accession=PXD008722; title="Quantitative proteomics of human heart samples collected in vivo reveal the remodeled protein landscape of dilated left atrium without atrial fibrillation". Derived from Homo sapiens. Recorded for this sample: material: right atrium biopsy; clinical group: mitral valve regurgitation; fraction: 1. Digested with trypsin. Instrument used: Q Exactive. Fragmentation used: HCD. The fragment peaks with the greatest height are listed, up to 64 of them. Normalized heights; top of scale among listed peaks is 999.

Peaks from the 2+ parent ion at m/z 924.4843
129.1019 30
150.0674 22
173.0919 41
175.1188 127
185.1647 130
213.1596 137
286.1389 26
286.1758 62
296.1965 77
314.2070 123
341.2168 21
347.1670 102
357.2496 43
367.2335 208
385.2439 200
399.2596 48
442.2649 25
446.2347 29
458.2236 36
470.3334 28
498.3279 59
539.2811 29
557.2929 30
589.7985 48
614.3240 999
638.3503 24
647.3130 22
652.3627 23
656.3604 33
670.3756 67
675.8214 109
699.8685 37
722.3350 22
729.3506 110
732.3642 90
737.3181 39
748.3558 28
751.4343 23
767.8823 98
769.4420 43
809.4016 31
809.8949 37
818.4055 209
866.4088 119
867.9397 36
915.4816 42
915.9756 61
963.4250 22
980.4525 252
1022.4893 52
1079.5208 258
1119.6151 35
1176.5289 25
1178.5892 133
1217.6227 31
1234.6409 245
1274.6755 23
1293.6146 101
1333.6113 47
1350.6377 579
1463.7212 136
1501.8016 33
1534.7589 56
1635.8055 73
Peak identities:
175.1188 y1
347.1670 y3
446.2347 y4
614.3240 y6
729.3506 y7
866.4088 y8
980.4525 y9
1079.5208 y10
1178.5892 y11
589.7985 y11 2+
1293.6146 y12
647.3130 y12 2+
1350.6377 y13
675.8214 y13 2+
1463.7212 y14
732.3642 y14 2+
1534.7589 y15
767.8823 y15 2+
1635.8055 y16
818.4055 y16 2+
867.9397 y17 2+
213.1596 b2
314.2070 b3
385.2439 b4
498.3279 b5
670.3756 b7
769.4420 b8
1119.6151 b11
1234.6409 b12
1501.8016 b15
963.4250 y9-NH3
1333.6113 y13-NH3
809.4016 y16-H2O 2+
809.8949 y16-NH3 2+
296.1965 b3-H2O
367.2335 b4-H2O
652.3627 b7-H2O
751.4343 b8-H2O
1217.6227 b12-NH3
185.1647 a2
357.2496 a4
470.3334 a5
915.4816 precursor-H2O 2+
915.9756 precursor-NH3 2+
173.0919 int(TA)
286.1389 int(IGD)
286.1758 int(TAI)
Potential peptides:
#1 LVTAIGDVVNHDPAVGDR 99%
Mods: none
Calculated mass: 1846.9537 Da
Precursor mass error: +0.2 ppm
Intensity explained: 91%
Cleavages seen: 15 of 17
Protein: Glycogen phosphorylase, muscle form (PYGM, P11217)
Protein positions: 623-640
Taxon: Homo sapiens